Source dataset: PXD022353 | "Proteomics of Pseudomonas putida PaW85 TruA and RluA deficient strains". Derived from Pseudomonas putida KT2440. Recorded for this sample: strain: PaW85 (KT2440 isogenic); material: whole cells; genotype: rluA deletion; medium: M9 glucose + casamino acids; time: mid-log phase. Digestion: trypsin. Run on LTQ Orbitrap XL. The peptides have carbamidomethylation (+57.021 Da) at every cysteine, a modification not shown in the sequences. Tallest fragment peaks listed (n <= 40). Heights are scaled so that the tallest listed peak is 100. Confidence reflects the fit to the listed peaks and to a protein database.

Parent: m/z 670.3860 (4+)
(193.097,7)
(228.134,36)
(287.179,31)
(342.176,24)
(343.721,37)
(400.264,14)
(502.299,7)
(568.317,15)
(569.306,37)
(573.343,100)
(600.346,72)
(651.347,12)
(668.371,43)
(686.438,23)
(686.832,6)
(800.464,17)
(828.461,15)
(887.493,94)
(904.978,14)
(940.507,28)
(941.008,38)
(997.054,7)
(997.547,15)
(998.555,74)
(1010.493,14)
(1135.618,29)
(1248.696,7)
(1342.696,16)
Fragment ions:
mz,ion
600.346,y5
828.461,y7
998.555,y9
1135.618,y10
568.317,y10(2+)
1248.696,y11
904.978,y16(2+)
940.507,y17(2+)
997.054,y18(2+)
573.343,b5
287.179,b5(2+)
686.438,b6
343.721,b6(2+)
400.264,b7(2+)
941.008,y17(2+) isotope
Sequence: KPLPHLLATTNMILHGIEVPSQIR
Estimated confidence: 90%
Calculated monoisotopic mass: 2677.5102 Da
Precursor error: +1.8 ppm
Intensity explained: 61%
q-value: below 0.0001
Protein: site-specific DNA-methyltransferase (adenine-specific) (hsdM, Q88DS8)
Observed mass: 2677.515 Da